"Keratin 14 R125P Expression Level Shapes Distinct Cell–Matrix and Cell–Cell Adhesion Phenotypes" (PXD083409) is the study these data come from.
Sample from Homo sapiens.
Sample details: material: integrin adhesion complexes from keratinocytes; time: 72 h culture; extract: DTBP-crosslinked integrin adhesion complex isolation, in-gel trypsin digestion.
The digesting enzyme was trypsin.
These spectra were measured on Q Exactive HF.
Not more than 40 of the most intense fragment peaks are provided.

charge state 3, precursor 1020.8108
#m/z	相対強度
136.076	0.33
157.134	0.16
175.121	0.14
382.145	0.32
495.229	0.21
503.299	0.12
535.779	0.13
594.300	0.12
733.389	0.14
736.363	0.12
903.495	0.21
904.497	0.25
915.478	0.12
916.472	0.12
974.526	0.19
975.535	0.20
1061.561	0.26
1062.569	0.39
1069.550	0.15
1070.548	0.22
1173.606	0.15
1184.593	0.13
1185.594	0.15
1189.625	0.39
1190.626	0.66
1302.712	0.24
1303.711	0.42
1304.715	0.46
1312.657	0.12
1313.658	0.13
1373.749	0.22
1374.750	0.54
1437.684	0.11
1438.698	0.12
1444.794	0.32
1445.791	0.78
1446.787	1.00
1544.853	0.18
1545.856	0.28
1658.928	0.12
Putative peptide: none found